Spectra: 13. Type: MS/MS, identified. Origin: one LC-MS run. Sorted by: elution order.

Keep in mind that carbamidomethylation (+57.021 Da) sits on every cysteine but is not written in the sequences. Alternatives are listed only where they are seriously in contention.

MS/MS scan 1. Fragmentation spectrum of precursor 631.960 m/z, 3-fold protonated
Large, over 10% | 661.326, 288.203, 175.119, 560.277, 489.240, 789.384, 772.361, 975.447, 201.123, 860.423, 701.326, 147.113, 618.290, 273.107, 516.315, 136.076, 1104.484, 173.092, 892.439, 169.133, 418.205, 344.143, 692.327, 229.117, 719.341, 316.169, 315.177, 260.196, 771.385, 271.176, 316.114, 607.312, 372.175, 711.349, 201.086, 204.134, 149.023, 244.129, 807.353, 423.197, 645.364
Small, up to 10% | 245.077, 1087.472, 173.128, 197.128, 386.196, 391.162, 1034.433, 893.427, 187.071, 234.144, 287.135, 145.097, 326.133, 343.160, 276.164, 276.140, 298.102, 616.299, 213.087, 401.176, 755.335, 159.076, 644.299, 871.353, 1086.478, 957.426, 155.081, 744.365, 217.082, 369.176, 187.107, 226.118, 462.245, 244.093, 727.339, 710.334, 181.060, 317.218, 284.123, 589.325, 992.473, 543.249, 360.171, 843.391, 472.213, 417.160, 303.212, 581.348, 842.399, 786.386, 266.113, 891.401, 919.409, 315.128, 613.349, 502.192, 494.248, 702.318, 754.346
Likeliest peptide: M[Oxidation]KDVQTAEDAQTAANER
Confidence in the match: 99%
Next best: -
Calculated mass: 1892.8534 Da
Measured neutral mass: 1892.858 Da
Order not fixed by the main ion series: M1-K2, V4-Q5, N15-E16
Annotation:
145.097 → internal-TA-CO
155.081 → internal-TA-H2O
159.076 → internal-DA-CO
173.092 → internal-TA
175.119 → y1
187.071 → internal-DA
201.086 → internal-AE
217.082 → internal-ED-CO
244.093 → internal-NE
244.129 → internal-KD
245.077 → internal-ED
276.140 → b2
287.135 → y2-NH3
298.102 → internal-AED-H2O
315.128 → internal-DAQ
316.114 → internal-AED
343.160 → internal-DVQ
360.171 → b6^2+
386.196 → y7-H2O^2+
391.162 → b3
401.176 → y3-NH3
417.160 → internal-TAED
418.205 → y3
472.213 → b4-H2O
489.240 → y4
543.249 → y5-NH3
560.277 → y5
618.290 → b5
644.299 → y6-NH3
661.326 → y6
701.326 → b6-H2O
702.318 → b6-NH3
719.341 → b6
771.385 → y7-H2O
772.361 → b7-H2O
789.384 → y7
842.399 → y8-H2O
843.391 → y8-NH3
860.423 → y8
919.409 → b8
957.426 → y9-H2O
975.447 → y9
1034.433 → b9
1086.478 → y10-H2O
1087.472 → b10-H2O
1104.484 → y10

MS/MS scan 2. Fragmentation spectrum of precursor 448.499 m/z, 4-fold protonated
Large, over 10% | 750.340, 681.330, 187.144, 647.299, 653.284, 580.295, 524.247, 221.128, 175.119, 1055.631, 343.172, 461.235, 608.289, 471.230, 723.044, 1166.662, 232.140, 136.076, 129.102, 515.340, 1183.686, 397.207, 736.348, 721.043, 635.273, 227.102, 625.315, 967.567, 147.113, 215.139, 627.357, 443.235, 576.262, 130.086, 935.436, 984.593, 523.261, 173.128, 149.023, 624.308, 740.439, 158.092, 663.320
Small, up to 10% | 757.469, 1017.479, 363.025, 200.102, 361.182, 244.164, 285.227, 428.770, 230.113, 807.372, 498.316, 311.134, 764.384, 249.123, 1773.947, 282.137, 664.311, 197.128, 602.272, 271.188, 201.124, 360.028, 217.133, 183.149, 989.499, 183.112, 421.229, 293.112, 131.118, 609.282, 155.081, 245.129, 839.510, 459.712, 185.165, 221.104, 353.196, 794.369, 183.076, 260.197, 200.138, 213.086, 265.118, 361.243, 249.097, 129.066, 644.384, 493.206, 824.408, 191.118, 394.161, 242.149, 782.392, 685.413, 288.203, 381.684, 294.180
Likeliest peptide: ARDQHQAQVIEALRR
Confidence in the match: 99%
Next best: -
Calculated mass: 1789.9660 Da
Measured neutral mass: 1789.967 Da
Order not fixed by the main ion series: A1-D3, A12-R14
Annotation:
158.092 → y1-NH3
175.119 → y1
343.172 → b3
428.770 → y7^2+
443.235 → a4
459.712 → b8-NH3^2+
471.230 → b4
498.316 → y4-NH3
515.340 → y4
580.295 → a5
608.289 → b5
627.357 → y5-NH3
644.384 → y5
736.348 → b6
740.439 → y6-NH3
757.469 → y6
839.510 → y7-NH3
935.436 → b8
967.567 → y8-NH3
984.593 → y8
1017.479 → b9-NH3
1055.631 → y9
1166.662 → y10-NH3
1183.686 → y10
Probably co-isolated: FPEYEGR (2+, m/z 449.21): y2 232.140, b2 245.129, y3 361.182, y4 524.247, y5 653.284, y6 750.340

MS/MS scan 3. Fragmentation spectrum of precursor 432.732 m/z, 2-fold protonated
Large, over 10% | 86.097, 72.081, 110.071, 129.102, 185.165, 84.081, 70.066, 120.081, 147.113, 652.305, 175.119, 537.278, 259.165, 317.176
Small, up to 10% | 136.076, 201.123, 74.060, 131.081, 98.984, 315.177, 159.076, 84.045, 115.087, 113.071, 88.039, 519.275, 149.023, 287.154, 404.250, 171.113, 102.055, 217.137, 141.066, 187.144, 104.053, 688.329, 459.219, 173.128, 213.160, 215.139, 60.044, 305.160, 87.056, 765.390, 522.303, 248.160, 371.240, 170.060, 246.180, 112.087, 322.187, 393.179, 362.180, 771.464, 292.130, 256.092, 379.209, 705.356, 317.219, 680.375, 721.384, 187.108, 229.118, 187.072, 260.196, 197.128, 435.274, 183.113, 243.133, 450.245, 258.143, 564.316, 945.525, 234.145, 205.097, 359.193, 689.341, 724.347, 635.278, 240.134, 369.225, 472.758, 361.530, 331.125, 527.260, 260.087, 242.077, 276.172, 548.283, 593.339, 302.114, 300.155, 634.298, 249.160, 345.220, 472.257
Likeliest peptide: VLDSAGFR
Confidence in the match: 99%
Next best: -
Calculated mass: 863.4501 Da
Measured neutral mass: 863.449 Da
Order not fixed by the main ion series: none
Annotation:
60.044 → Imm-S
72.081 → Imm-V
86.097 → Imm-L/I
88.039 → Imm-D
112.087 → Imm-R-NH3
120.081 → Imm-F
175.119 → y1
185.165 → a2
201.123 → internal-LD-CO
205.097 → internal-GF
213.160 → b2
229.118 → internal-LD
305.160 → y2-NH3
322.187 → y2
331.125 → internal-DSAG
362.180 → y3-NH3
379.209 → y3
450.245 → y4
537.278 → y5
634.298 → y6-H2O
635.278 → y6-NH3
652.305 → y6
765.390 → y7
Probably co-isolated: GTWDSGLK (2+, m/z 432.22): y1 147.113, b2 159.076, y2 260.196, y3 317.219, y4 404.250, y5 519.275, y6 705.356

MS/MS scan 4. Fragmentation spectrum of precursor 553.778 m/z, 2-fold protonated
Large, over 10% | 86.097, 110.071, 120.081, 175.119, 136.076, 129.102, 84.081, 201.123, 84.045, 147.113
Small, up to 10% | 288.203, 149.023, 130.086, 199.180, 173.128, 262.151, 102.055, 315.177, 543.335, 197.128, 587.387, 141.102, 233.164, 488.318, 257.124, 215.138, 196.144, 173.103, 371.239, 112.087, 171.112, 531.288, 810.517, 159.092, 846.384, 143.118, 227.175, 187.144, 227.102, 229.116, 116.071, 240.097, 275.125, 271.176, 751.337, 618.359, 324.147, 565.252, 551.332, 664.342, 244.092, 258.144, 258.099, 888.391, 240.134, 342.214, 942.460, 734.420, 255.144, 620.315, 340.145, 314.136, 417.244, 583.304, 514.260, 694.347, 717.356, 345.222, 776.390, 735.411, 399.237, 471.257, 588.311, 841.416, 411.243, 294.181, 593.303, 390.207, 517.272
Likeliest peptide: FLEENEGLR
Confidence in the match: 98%
Next best: -
Calculated mass: 1105.5404 Da
Measured neutral mass: 1105.541 Da
Order not fixed by the main ion series: F1-L2, N5-E6
Annotation:
84.045 → Imm-E-H2O
86.097 → Imm-L/I
102.055 → Imm-E
112.087 → Imm-R-NH3
120.081 → Imm-F
175.119 → y1
233.164 → a2
271.176 → y2-NH3
288.203 → y2
345.222 → y3
390.207 → b3
588.311 → y5
717.356 → y6
846.384 → y7
942.460 → y8-NH3

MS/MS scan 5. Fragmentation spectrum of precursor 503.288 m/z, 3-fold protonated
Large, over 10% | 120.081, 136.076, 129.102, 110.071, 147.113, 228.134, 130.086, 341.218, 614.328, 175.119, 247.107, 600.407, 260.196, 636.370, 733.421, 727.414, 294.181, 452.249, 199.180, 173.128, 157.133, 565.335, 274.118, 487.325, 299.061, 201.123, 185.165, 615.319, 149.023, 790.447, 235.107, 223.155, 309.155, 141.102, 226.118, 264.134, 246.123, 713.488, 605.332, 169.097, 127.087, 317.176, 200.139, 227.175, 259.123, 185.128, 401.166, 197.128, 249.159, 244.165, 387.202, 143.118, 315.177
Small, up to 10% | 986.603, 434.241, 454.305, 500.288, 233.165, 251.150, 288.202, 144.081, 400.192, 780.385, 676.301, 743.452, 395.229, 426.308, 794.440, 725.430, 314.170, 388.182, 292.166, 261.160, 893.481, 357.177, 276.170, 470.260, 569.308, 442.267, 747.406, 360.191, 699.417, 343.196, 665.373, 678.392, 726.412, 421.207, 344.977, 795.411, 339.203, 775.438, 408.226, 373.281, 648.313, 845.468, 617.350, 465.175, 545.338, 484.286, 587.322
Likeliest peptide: YKEALLGPALGTFK
Confidence in the match: 99%
Next best: -
Calculated mass: 1506.8446 Da
Measured neutral mass: 1506.842 Da
Order not fixed by the main ion series: Y1-K2, A4-L5
Annotation:
120.081 → Imm-F
129.102 → y1-H2O
130.086 → y1-NH3
136.076 → Imm-Y
147.113 → y1
226.118 → internal-GPA
276.170 → y2-H2O
292.166 → b2
294.181 → y2
314.170 → internal-EAL
339.203 → internal-LGPA
343.196 → internal-ALGT
395.229 → y3
421.207 → b3
434.241 → y4-H2O
442.267 → internal-KEAL
452.249 → y4
565.335 → y5
587.322 → b5-H2O
605.332 → b5
636.370 → y6
733.421 → y7
775.438 → b7
790.447 → y8
Probably co-isolated: QYILNIIK (2+, m/z 502.81): y2 260.196, y3 373.281, y4 487.325, y5 600.407, y6 713.488

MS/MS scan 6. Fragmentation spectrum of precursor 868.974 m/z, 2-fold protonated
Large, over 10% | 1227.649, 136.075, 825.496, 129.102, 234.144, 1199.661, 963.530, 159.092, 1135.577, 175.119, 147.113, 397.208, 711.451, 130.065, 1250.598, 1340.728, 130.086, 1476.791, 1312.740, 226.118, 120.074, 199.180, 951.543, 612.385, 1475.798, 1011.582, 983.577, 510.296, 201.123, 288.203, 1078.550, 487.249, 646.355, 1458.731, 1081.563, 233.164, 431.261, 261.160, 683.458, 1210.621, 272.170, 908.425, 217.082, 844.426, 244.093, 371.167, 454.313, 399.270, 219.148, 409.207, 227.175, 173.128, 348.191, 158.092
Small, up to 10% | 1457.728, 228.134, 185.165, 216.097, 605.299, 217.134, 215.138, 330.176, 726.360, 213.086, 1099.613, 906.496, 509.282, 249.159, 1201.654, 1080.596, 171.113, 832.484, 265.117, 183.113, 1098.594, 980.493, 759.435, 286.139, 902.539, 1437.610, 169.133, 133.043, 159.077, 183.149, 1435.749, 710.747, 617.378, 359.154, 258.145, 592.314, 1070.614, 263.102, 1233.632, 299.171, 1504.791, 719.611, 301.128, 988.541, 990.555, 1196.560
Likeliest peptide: RVVVSAVNWSELYSK
Confidence in the match: 99%
Next best: -
Calculated mass: 1735.9257 Da
Measured neutral mass: 1735.933 Da
Order not fixed by the main ion series: R1-V4, S5-A6
Annotation:
129.102 → y1-H2O
130.086 → y1-NH3
136.075 → Imm-Y
147.113 → y1
159.092 → Imm-W
234.144 → y2
258.145 → internal-VSA
397.208 → y3
454.313 → b4
510.296 → y4
612.385 → b6
683.458 → a7
711.451 → b7
726.360 → y6
825.496 → b8
983.577 → a9
1011.582 → b9
1070.614 → a10
1080.596 → b10-H2O
1081.563 → b10-NH3
1098.594 → b10
1199.661 → a11
1210.621 → b11-NH3
1227.649 → b11
1312.740 → a12
1340.728 → b12

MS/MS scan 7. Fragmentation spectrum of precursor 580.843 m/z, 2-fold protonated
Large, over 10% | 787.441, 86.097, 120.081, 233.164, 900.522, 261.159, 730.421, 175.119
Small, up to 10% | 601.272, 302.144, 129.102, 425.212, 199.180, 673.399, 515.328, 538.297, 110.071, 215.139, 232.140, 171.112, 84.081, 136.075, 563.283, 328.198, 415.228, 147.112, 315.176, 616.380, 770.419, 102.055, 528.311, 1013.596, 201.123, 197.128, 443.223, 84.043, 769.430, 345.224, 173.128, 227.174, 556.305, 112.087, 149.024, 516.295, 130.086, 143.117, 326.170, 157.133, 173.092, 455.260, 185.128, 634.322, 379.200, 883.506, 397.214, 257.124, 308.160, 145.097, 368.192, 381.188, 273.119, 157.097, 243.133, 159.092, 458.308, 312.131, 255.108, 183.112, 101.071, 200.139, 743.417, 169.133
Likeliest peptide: FLIGGGTGLIGR
Confidence in the match: 99%
Next best: -
Calculated mass: 1159.6713 Da
Measured neutral mass: 1159.671 Da
Order not fixed by the main ion series: F1-L2
Annotation:
86.097 → Imm-L/I
112.087 → Imm-R-NH3
120.081 → Imm-F
143.117 → internal-IG-CO
171.112 → internal-IG
175.119 → y1
199.180 → internal-LI-CO
227.174 → internal-LI
232.140 → y2
233.164 → a2
261.159 → b2
273.119 → internal-GGGT
328.198 → y3-NH3
345.224 → y3
458.308 → y4
515.328 → y5
616.380 → y6
673.399 → y7
730.421 → y8
769.430 → y9-H2O
770.419 → y9-NH3
787.441 → y9
883.506 → y10-NH3
900.522 → y10

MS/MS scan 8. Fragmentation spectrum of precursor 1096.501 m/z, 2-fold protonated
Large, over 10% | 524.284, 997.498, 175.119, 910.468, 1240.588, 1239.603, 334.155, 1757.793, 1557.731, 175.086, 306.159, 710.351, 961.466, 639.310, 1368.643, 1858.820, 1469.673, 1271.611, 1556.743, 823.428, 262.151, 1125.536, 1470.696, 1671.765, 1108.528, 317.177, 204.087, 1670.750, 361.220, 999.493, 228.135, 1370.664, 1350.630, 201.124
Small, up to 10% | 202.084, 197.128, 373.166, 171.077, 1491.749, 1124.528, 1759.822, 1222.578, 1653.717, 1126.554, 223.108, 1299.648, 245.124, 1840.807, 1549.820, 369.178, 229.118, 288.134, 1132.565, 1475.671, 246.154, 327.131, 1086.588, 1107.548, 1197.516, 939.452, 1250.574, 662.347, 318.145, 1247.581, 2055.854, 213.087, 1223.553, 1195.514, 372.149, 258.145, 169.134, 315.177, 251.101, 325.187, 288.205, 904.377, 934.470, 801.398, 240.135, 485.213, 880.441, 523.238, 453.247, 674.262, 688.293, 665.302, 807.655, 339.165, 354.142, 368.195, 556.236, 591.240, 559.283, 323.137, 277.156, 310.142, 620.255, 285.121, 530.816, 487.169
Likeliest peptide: FWTSNSTENQSSLADYVSR
Confidence in the match: 99%
Next best: -
Calculated mass: 2190.9818 Da
Measured neutral mass: 2190.987 Da
Order not fixed by the main ion series: F1-W2
Annotation:
175.119 → y1
201.124 → internal-SL
202.084 → internal-SN
245.124 → y2-NH3
262.151 → y2
288.134 → internal-WT
306.159 → a2
334.155 → b2
354.142 → internal-ENQ-H2O
361.220 → y3
372.149 → internal-ENQ
524.284 → y4
639.310 → y5
710.351 → y6
823.428 → y7
910.468 → y8
997.498 → y9
1107.548 → y10-H2O
1108.528 → y10-NH3
1125.536 → y10
1195.514 → b10
1222.578 → y11-NH3
1239.603 → y11
1350.630 → y12-H2O
1368.643 → y12
1469.673 → y13
1556.743 → y14
1653.717 → y15-NH3
1670.750 → y15
1671.765 → y15 M+1
1757.793 → y16
1840.807 → y17-H2O
1858.820 → y17

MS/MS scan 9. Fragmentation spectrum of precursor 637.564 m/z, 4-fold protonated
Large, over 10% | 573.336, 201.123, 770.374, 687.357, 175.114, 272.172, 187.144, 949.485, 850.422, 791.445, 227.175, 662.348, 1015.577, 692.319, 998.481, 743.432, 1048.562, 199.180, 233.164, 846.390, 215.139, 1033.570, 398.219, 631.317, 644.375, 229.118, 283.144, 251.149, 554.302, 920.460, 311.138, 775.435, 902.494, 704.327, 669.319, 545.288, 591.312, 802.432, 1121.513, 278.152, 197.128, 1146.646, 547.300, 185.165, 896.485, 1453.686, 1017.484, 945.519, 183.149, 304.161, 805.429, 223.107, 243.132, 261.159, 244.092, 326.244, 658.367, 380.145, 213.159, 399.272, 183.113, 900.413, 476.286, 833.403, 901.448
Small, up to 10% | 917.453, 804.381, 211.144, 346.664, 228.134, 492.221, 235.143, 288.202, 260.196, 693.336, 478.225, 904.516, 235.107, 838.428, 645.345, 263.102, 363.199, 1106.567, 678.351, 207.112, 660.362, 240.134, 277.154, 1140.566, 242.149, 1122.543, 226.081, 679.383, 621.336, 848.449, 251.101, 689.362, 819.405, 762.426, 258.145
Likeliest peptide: TLENISLFDEM[Oxidation]VQDHDRDILK
Confidence in the match: 90%
Next best: -
Calculated mass: 2546.2323 Da
Measured neutral mass: 2546.227 Da
Order not fixed by the main ion series: T1-L2, E3-E10, M11-D14, H15-D18, L20-K21
Annotation:
187.144 → y3^2+
197.128 → b2-H2O
215.139 → b2
260.196 → y2
693.336 → y11^2+
896.485 → y7
1122.543 → y9-NH3

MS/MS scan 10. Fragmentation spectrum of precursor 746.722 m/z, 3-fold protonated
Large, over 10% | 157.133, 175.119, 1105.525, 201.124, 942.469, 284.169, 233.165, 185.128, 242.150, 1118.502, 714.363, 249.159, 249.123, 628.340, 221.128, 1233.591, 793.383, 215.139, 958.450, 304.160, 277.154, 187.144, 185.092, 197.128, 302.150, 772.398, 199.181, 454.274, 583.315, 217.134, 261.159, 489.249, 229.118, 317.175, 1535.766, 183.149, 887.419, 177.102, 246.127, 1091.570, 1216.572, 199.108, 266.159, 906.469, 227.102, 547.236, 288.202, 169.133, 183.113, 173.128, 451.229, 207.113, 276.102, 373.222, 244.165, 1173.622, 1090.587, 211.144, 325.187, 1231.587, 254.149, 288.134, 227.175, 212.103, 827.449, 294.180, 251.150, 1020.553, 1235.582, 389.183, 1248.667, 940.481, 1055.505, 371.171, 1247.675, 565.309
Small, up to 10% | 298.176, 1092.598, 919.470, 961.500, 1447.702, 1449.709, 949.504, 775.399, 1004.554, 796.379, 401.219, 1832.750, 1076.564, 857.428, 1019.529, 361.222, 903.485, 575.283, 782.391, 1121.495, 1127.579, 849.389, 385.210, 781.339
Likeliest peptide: ALGFTTLSTLQYDLMEGIHK
Confidence in the match: 99%
Next best: -
Calculated mass: 2237.1402 Da
Measured neutral mass: 2237.144 Da
Order not fixed by the main ion series: A1-L2, F4-S8, T9-L10, G17-I18, H19-K20
Annotation:
157.133 → a2
185.128 → b2
242.150 → b3
266.159 → y2-H2O
284.169 → y2
454.274 → y4
565.309 → y5-H2O
583.315 → y5
714.363 → y6
827.449 → y7
942.469 → y8
1105.525 → y9
1216.572 → y10-NH3
1233.591 → y10
1447.702 → y12

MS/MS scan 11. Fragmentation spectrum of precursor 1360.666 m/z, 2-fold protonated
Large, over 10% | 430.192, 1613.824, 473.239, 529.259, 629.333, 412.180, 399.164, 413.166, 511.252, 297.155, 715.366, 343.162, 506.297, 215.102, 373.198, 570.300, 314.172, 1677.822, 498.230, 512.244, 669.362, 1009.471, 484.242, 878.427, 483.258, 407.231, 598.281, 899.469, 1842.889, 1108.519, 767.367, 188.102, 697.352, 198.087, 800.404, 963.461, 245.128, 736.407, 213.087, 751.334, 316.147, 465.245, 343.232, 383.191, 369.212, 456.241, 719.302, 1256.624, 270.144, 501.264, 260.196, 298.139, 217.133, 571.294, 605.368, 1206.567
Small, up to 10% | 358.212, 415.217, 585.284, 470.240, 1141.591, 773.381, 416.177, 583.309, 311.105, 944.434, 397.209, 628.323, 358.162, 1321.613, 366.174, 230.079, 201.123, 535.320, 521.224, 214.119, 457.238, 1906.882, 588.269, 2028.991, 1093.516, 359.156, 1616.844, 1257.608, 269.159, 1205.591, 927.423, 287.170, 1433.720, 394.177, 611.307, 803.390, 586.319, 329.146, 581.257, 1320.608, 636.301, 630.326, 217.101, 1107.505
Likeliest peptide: NTVDVVSVNDPFIDLEYMVYM[Oxidation]IK
Confidence in the match: 99%
Next best: -
Calculated mass: 2719.3125 Da
Measured neutral mass: 2719.317 Da
Order not fixed by the main ion series: N1-D4, N9-D10, P11-F12, L15-E16, I22-K23
Annotation:
188.102 → a2
198.087 → b2-H2O
260.196 → y2
287.170 → a3
297.155 → b3-H2O
298.139 → b3-NH3
314.172 → internal-VDV
316.147 → internal-TVD
329.146 → internal-VND
343.232 → y3-CH4SO
358.162 → internal-DLE
358.212 → internal-PFI
394.177 → internal-YMV
407.231 → y3
412.180 → b4-H2O
413.166 → b4-NH3
415.217 → internal-TVDV
416.177 → internal-SVND
430.192 → b4
473.239 → internal-DPFI
501.264 → a5
506.297 → y4-CH4SO
511.252 → b5-H2O
521.224 → internal-DLEY
529.259 → b5
570.300 → y4
586.319 → internal-PFIDL
605.368 → y5-CH4SO
611.307 → b6-NH3
628.323 → b6
669.362 → y5
697.352 → b7-H2O
715.366 → b7
736.407 → y6-CH4SO
800.404 → y6
899.469 → y7-CH4SO
963.461 → y7
1141.591 → y9-CH4SO
1205.591 → y9
1256.624 → y10-CH4SO
1320.608 → y10
1321.613 → y10 M+1
1433.720 → y11
1613.824 → y13-CH4SO
1677.822 → y13
1842.889 → y15-CH4SO
1906.882 → y15
2028.991 → y17-CH4SO

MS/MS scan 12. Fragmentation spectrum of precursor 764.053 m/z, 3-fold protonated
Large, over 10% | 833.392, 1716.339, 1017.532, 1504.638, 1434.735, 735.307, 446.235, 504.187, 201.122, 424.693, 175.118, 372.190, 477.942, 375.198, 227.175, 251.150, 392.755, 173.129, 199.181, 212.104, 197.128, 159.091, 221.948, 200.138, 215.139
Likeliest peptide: SEM[Oxidation]SGNLLQALLAIVQCANNK
Confidence in the match: 90%
Next best: -
Calculated mass: 2289.1457 Da
Measured neutral mass: 2289.137 Da
Order not fixed by the main ion series: S1-I14, V15-C17, N19-K21
Annotation:
372.190 → internal-SGNL
375.198 → y3
446.235 → y4
833.392 → y7

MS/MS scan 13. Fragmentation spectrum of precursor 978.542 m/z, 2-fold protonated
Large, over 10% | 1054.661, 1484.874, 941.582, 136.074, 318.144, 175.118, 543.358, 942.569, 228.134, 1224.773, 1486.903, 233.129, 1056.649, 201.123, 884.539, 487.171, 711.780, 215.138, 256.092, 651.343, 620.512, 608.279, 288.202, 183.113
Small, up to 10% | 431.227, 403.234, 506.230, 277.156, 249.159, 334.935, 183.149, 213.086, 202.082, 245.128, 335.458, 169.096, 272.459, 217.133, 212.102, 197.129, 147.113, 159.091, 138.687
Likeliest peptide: LNEDPYGIIGLLDAIALR
Confidence in the match: 90%
Next best: -
Calculated mass: 1955.0728 Da
Measured neutral mass: 1955.069 Da
Order not fixed by the main ion series: L1-N2, E3-D4, P5-Y6, G7-I8, G10-D13, A14-A16
Annotation:
136.074 → Imm-Y
175.118 → y1
213.086 → internal-DP
228.134 → b2
288.202 → y2
318.144 → internal-PYG
431.227 → internal-PYGI
543.358 → y5
941.582 → y9
1054.661 → y10
1224.773 → y12
1484.874 → y14

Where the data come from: The sample is from Schistosoma mansoni. The study maps the proteins of the esophagus and gut of adult Schistosoma mansoni to find vaccine candidates targeted by protective immunity. Dissected esophageal fragments and male heads were compared by shotgun proteomics with the posterior third of the male body, used as a reference proteome for relative quantification. Proteins were digested with trypsin.